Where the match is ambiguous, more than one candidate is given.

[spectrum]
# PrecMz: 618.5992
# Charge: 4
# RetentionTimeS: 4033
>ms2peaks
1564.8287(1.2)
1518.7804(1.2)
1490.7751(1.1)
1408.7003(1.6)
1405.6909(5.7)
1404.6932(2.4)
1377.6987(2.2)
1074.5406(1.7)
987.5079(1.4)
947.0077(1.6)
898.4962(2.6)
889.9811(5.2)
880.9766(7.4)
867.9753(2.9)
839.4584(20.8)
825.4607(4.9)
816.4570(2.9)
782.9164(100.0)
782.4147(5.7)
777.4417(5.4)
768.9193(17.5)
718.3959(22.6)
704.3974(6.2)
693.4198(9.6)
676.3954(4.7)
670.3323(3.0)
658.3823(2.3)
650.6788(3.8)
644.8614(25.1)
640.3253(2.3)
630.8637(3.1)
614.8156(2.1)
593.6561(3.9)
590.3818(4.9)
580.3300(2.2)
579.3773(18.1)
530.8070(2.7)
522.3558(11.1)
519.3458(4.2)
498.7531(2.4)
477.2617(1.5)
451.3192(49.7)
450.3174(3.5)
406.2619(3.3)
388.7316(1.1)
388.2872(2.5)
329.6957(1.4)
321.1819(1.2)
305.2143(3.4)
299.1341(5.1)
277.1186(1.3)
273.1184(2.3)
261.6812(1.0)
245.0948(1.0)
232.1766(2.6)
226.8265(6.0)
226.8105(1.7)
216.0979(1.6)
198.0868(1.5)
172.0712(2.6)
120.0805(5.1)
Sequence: (+304.21)-TLAEGQRVEFEITNGAK(+304.21)
Certainty: confident, 99%
Modifications: a TMTpro tag on the N-terminus and a TMTpro tag on K17
Molecular formula: C96[13C]14H181N25[15N]4O34
Mass error: +0.0 ppm
Matched intensity: 75%
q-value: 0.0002
Observed mass: 2470.368 Da
Order taken from the database: E4-R7, V8-E9
Fragment ions:
120.0805 F immonium
172.0712 internal NG
198.0868 internal TN-H2O
216.0979 internal TN
261.6812 y2 2+
273.1184 internal TNG
277.1186 internal EF
305.2143 tag ion
388.7316 y5-H2O 2+
406.2619 b1
451.3192 y1
519.3458 b2
522.3558 y2
530.8070 b7 2+
579.3773 y3
590.3818 b3
644.8614 b9 2+
676.3954 y4-NH3
693.4198 y4
718.3959 b10 2+
777.4417 y5-NH3
782.9164 b11 2+
839.4584 b12 2+
867.9753 y13-H2O 2+
880.9766 b13-H2O 2+
889.9811 b13 2+
947.0077 b14 2+
1564.8287 b11

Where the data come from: Digestion enzyme: trypsin. The mass spectrometer was Orbitrap Fusion Lumos.